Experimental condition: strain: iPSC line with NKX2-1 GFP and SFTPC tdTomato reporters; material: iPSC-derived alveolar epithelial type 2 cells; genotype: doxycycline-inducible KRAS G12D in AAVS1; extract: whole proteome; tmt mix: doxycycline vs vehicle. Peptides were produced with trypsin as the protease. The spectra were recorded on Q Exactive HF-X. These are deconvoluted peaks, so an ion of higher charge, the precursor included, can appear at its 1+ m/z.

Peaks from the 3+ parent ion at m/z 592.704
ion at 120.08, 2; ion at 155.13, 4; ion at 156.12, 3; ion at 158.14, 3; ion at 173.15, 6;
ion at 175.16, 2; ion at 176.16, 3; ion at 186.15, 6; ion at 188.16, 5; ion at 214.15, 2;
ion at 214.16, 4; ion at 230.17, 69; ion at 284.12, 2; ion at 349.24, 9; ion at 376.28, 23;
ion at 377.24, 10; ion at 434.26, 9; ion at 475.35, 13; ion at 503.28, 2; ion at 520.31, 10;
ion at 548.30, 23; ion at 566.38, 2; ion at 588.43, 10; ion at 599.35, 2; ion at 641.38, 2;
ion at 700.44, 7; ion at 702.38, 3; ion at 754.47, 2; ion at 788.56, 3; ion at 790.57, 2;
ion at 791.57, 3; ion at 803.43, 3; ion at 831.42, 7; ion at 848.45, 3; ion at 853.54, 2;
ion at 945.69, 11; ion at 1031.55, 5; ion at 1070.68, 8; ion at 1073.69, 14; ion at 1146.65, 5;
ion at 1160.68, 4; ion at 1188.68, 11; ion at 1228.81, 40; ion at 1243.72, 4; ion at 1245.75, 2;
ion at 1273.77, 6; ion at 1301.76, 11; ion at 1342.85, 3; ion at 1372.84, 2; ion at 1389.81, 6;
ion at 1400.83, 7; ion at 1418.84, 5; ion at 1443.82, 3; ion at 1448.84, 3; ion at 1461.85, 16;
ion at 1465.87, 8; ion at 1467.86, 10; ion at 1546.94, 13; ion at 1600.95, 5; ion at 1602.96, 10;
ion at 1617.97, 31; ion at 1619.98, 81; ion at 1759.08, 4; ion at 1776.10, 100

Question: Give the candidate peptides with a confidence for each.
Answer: [TMT6plex]-FGNPGEK[TMT6plex]LVK[TMT6plex] 0.99

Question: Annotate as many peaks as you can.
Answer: {"imm. F": 120.08, "intact tag": 230.17, "int. PGE": 284.12, "a1": 349.24, "y1": 376.28, "b1": 377.24, "b2": 434.26, "y2": 475.35, "a3": 520.31, "b3": 548.30, "y6++": 566.38, "y3": 588.43, "int. PGEK[TMT6plex]": 641.38, "y9++": 700.44, "b5": 702.38, "int. PGEK[TMT6plex]L": 754.47, "a6": 803.43, "b6": 831.42, "int. PGEK[TMT6plex]LV": 853.54, "y4": 945.69, "a7": 1160.68, "b7": 1188.68, "y7": 1228.81, "a8": 1273.77, "b8": 1301.76, "y8": 1342.85, "a9": 1372.84, "b9": 1400.83, "p": 1776.10}